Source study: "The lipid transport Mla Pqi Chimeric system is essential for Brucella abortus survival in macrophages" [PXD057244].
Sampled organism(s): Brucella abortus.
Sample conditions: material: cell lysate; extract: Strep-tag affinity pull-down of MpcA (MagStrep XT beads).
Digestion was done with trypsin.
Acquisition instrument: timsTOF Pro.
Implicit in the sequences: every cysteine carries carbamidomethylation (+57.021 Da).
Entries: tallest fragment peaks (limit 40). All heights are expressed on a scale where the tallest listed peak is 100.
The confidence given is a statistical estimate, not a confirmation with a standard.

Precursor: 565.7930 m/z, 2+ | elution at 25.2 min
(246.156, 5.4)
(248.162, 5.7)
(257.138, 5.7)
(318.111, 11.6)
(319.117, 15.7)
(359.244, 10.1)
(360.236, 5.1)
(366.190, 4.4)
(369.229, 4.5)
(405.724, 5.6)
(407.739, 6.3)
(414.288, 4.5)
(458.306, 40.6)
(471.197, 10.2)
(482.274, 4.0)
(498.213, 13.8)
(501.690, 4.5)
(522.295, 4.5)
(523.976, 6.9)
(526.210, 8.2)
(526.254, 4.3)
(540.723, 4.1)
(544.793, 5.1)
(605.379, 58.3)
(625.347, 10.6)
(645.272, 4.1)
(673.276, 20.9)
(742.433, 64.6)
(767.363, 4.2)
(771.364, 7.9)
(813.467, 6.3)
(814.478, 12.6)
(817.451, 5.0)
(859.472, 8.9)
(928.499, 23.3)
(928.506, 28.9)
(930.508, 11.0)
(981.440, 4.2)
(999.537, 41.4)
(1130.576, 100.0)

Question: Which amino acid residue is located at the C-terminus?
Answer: Arginine, R.

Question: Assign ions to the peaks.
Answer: 246.16 [y2]; 359.24 [y3]; 458.31 [y4]; 605.38 [y5]; 742.43 [y6]; 813.47 [y7]; 928.50 [y8]; 999.54 [y9]; 318.11 [b3]; 526.21 [b5]; 673.28 [b6]; 498.21 [a5]; 1130.58 [parent]; 471.20 [internal DAHF]

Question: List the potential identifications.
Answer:
1) MADAHFVIAR, 0.99

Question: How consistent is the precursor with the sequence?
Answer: Theoretical m/z = 565.7924, thus error = +1.1 ppm.